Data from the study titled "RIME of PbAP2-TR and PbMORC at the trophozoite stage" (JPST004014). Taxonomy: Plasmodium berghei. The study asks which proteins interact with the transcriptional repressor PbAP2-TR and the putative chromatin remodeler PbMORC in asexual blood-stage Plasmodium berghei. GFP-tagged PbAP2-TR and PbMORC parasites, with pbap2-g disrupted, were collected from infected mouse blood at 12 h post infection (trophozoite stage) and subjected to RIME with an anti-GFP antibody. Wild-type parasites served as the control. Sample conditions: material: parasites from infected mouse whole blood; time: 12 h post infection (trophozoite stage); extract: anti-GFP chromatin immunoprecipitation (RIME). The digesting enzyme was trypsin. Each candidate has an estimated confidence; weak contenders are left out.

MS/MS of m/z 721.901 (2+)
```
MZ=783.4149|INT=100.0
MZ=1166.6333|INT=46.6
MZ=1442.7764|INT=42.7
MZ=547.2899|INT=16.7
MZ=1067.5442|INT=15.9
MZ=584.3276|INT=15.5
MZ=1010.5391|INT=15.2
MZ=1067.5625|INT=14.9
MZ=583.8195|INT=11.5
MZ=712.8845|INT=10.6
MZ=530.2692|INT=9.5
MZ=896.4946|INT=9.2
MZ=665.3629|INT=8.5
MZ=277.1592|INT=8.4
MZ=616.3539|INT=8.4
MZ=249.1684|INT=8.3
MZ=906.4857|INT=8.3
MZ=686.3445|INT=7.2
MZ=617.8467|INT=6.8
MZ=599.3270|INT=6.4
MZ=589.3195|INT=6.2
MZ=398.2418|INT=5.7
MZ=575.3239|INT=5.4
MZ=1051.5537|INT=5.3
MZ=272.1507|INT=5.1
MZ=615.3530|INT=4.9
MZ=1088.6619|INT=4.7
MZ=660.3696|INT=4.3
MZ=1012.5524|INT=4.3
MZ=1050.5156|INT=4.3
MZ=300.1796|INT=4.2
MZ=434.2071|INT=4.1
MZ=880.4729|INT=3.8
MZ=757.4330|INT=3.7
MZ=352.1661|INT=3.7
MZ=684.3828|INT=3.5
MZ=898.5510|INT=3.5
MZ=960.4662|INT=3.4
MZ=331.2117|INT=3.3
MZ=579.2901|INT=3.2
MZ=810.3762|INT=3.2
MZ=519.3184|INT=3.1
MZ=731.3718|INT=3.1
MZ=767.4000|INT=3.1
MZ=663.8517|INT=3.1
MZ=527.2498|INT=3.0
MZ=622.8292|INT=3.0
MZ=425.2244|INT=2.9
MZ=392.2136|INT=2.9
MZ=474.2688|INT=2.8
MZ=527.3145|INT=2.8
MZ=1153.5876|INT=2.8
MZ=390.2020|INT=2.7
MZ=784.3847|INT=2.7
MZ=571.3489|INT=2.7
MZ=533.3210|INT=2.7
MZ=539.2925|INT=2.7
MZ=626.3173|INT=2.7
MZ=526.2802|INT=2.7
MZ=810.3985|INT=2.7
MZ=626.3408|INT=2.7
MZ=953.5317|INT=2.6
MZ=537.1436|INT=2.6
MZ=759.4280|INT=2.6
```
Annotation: 599.3270 y5; 783.4149 y7; 392.2136 y7++; 896.4946 y8; 1010.5391 y9; 1067.5625 y10; 1166.6333 y11; 583.8195 y11++; 277.1592 b2; 547.2899 b5; 660.3696 b6; 757.4330 b7; 530.2692 b5-NH3; 626.3173 b12-NH3++; 712.8845 p-H2O++; 1442.7764 p; 434.2071 internal YVGN
Best match: IYVGNLPSHVTSR (0.99)
Calculated monoisotopic mass: 1441.7678 Da
Bonds covered: 7 of 12
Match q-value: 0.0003
Taxon: Plasmodium berghei